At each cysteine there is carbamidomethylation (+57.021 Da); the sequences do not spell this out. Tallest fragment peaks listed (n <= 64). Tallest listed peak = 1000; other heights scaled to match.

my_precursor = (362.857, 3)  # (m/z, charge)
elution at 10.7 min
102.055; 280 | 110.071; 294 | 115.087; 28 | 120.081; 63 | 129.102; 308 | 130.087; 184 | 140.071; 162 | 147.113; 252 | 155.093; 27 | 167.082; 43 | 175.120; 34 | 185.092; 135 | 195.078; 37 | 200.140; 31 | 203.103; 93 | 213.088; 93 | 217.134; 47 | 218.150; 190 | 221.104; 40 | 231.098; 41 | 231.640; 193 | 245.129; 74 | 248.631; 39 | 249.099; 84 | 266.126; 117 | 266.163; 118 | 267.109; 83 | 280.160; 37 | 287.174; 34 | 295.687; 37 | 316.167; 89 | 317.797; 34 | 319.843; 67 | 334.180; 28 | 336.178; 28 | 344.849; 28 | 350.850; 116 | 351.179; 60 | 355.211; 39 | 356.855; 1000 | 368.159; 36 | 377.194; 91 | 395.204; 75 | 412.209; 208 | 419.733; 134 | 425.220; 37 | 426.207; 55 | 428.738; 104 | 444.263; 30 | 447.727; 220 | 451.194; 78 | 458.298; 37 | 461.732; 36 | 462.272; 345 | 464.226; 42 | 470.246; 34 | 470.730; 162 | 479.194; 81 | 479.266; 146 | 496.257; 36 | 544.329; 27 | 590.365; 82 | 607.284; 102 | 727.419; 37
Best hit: ETEHKPFAK (secure, 99%)
Mods: none | Chemical formula: C49H75N13O15 | Explained intensity: 74% | Backbone bonds with an ion: 7 of 8 | Source protein: Protein prune homolog 2 (PRUNE2, Q8WUY3) | Position in protein: 984-992
Peak assignments:
y1 147.113
y2 218.150
y4 462.272
y4^2 231.640
y5 590.365
y5^2 295.687
y6 727.419
y7^2 428.738
y8^2 479.266
y8^3 319.843
b2 231.098
b8^2 470.730
y1-H2O 129.102
y1-NH3 130.087
y2-H2O 200.140
y4-H2O 444.263
y5-NH3^2 287.174
y7-H2O^2 419.733
b2-H2O 213.088
b4-H2O 479.194
b5-H2O 607.284
b7-H2O^2 426.207
a1 102.055
a2 203.103
precursor-H2O^3 356.855
internal PF-CO 217.134
internal PF 245.129
internal EH-H2O 249.099
internal HK 266.163
internal EH 267.109
internal PFA 316.167
internal TEH 368.159
internal EHK-H2O 377.194
internal EHK 395.204
imm. H 110.071
imm. F 120.081

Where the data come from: In terms of species, the sample is from Homo sapiens. The digestion used trypsin. For these spectra the fragmentation method was HCD.